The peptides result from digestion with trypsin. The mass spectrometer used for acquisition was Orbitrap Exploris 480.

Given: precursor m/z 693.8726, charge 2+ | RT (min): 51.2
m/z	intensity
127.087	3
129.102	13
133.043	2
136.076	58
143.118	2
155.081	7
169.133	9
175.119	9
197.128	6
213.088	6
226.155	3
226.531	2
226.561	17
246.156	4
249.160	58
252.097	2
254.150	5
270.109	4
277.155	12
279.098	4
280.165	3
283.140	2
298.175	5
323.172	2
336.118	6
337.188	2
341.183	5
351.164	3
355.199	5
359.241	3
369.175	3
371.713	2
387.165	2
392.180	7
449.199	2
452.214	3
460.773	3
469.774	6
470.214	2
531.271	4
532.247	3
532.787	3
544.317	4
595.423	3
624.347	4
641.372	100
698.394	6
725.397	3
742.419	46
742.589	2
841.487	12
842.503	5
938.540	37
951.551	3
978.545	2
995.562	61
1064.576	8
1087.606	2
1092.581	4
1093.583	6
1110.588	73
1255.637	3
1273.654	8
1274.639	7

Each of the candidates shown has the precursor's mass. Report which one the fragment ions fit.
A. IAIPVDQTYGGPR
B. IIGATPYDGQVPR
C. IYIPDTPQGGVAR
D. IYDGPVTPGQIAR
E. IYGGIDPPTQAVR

D: IYDGPVTPGQIAR. Series b and y, matched ions: 2 for A, 2 for B, 5 for C, 16 for D and 4 for E.

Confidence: 99%
Ions assigned: 127.087 [internal GP-CO], 136.076 [immonium Y], 155.081 [internal GP], 169.133 [internal PV-CO], 175.119 [y1], 197.128 [internal PV], 246.156 [y2], 249.160 [a2], 254.150 [internal GPV], 270.109 [internal DGP], 277.155 [b2], 279.098 [internal YD], 280.165 [internal PVT-H2O], 283.140 [internal PGQ], 298.175 [internal PVT], 336.118 [internal YDG], 355.199 [internal GPVT], 359.241 [y3], 369.175 [internal DGPV], 371.713 [y7^2+], 392.180 [b3], 449.199 [b4], 460.773 [y9-H2O^2+], 469.774 [y9^2+], 544.317 [y5], 624.347 [y6-NH3], 641.372 [y6], 725.397 [y7-NH3], 742.419 [y7], 841.487 [y8], 938.540 [y9], 995.562 [y10], 1092.581 [y11-H2O], 1093.583 [y11-H2O M+1], 1110.588 [y11], 1255.637 [y12-H2O], 1273.654 [y12]